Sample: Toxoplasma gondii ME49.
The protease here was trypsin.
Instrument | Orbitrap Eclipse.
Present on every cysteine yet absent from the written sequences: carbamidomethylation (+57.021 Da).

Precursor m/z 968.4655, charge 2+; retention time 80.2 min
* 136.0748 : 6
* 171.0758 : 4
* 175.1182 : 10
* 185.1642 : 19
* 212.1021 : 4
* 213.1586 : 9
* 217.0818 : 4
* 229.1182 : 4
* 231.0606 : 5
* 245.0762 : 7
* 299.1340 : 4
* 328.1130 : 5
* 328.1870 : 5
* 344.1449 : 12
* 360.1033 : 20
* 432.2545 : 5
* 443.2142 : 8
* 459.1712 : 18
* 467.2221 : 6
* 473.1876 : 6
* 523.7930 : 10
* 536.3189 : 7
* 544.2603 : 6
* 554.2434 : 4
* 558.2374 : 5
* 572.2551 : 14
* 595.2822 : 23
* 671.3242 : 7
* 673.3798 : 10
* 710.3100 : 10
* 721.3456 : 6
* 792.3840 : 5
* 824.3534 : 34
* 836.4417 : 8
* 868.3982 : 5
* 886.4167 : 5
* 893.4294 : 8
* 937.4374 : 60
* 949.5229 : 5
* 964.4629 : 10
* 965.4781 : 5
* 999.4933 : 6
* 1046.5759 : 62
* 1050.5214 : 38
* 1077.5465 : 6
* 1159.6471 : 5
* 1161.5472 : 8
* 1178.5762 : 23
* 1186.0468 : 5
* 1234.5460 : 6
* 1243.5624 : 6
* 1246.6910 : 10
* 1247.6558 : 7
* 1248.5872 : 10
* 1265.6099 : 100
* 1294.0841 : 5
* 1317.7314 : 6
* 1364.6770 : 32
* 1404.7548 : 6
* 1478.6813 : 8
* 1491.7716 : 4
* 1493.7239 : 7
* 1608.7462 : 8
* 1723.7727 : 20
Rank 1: VIDDEVSQIINDQYER
How sure: very high, 99%
Error: -2.9 ppm
Matched intensity: 70%
Bonds covered: 13 of 15
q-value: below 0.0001
Source protein: ATP-dependent metallopeptidase HflB subfamily protein (TGME49_202630, S8F993)
Taxon: Toxoplasma gondii
Neutral mass: 1934.916 Da
Annotated peaks: 136.0748 is imm Y, 175.1182 is y1+, 185.1642 is a2+, 213.1586 is b2+, 217.0818 is int(DE-CO), 229.1182 is int(ID), 231.0606 is int(DD), 245.0762 is int(DE), 328.1870 is b3+, 344.1449 is int(IDD), 360.1033 is int(DDE), 443.2142 is b4+, 459.1712 is int(DDEV), 467.2221 is y3+, 473.1876 is int(IDDE), 544.2603 is a5+, 554.2434 is b5-H2O+, 572.2551 is b5+, 595.2822 is y4+, 671.3242 is b6+, 710.3100 is y5+, 824.3534 is y6+, 868.3982 is b8-H2O+, 886.4167 is b8+, 937.4374 is y7+, 999.4933 is b9+, 1050.5214 is y8+, 1161.5472 is y9-NH3+, 1178.5762 is y9+, 1248.5872 is y10-NH3+, 1265.6099 is y10+, 1364.6770 is y11+, 1493.7239 is y12+, 1608.7462 is y13+, 1723.7727 is y14+